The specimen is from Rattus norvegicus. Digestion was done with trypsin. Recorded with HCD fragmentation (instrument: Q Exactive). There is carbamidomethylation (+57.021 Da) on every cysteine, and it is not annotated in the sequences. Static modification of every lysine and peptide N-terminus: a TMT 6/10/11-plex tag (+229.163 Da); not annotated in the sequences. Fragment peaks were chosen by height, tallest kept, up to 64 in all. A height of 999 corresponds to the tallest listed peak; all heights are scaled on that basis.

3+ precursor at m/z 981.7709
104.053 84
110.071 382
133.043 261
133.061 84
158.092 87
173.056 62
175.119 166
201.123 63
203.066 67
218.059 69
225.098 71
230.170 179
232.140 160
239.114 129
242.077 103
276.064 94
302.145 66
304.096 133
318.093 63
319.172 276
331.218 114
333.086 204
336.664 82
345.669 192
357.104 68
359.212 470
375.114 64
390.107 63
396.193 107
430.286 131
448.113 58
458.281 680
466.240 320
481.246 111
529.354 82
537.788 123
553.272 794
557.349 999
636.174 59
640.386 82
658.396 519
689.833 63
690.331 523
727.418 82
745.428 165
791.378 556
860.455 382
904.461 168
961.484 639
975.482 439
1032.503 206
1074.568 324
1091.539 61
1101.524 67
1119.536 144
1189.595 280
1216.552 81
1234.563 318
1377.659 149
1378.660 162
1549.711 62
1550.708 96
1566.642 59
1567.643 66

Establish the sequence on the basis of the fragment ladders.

With a charge of 3+, the precursor at m/z 981.7709 amounts to 2942.291 Da as a neutral molecule.

Reading the y ions from the C-terminus, with water plus a proton (19.018) as the start:
y1 175.119: +156.101 = R
y2 232.140: +57.021 = G
y3 319.172: +87.032 = S
y4 466.240: +147.068 = F
y5 553.272: +87.032 = S
y6 690.331: +137.059 = H
y7 791.378: +101.047 = T
y8 904.461: +113.083 = L/I
y9 961.484: +57.023 = G
y10 1074.568: +113.084 = L/I
y11 1189.595: +115.027 = D
y13 1377.659: +188.064 = a gap that may be G + M, or S + T (this step gives no order)
y15 1549.711: +172.052 = a gap that may be D + G (this step gives no order)
Whole peptide (MH+) minus the last y ion: 1393.59 = residues not identified by this step

b series, N-terminal end first, starting from the mass of a proton (1.007):
b1 359.212: +358.205 = E with the terminal +229.16
b2 458.281: +99.069 = V
b3 557.349: +99.068 = V
b4 658.396: +101.047 = T
b5 745.428: +87.032 = S
b6 860.455: +115.027 = D
b7 975.482: +115.027 = D
b8 1032.503: +57.021 = G
b9 1119.536: +87.033 = S
b10 1234.563: +115.027 = D
b? 1566.642: +332.079 = residues not identified by this step

The complement of y 1549.711 lies 160.03 from b 1234.563: C(+57.02)

Putting the steps together: EVVTSDDGSDC<gap 172.052><gap 188.064>DLGLTHSFSGR. This is not a full sequence. Mass does not tell L from I, so L stands for either.

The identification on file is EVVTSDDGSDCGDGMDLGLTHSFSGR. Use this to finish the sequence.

GD accounts for the 172.052 gap (calc. 172.048).
GM accounts for the 188.064 gap (calc. 188.062).
The peptide's calculated mass is 2942.286 Da.

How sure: 0.99
Peaks accounted for: imm(M) = 104.053 | imm(H) = 110.071 | imm(C(cam)) = 133.043 | y1-NH3+ = 158.092 | internal DG = 173.056 | y1+ = 175.119 | internal VT = 201.123 | internal SD = 203.066 | internal CG = 218.059 | internal HS = 225.098 | whole tag = 230.170 | y2+ = 232.140 | internal TH = 239.114 | internal DC = 276.064 | y3-NH3+ = 302.145 | internal DGM = 304.096 | internal SDD = 318.093 | y3+ = 319.172 | a1+ = 331.218 | internal DCG = 333.086 | y6-H2O++ = 336.664 | y6++ = 345.669 | b1+ = 359.212 | internal SDDG = 375.114 | internal CGDG = 390.107 | y7++ = 396.193 | a2+ = 430.286 | internal DCGD = 448.113 | b2+ = 458.281 | y4+ = 466.240 | y9++ = 481.246 | a3+ = 529.354 | y10++ = 537.788 | y5+ = 553.272 | b3+ = 557.349 | b4-H2O+ = 640.386 | b4+ = 658.396 | y6+ = 690.331 | b5-H2O+ = 727.418 | b5+ = 745.428 | y7+ = 791.378 | b6+ = 860.455 | y8+ = 904.461 | y9+ = 961.484 | b7+ = 975.482 | b8+ = 1032.503 | y10+ = 1074.568 | a9+ = 1091.539 | b9-H2O+ = 1101.524 | b9+ = 1119.536 | y11+ = 1189.595 | b10-H2O+ = 1216.552 | b10+ = 1234.563 | y13+ = 1377.659 | y13+ isotope = 1378.660 | y15+ = 1549.711 | y15+ isotope = 1550.708 | b13+ = 1566.642 | b13+ isotope = 1567.643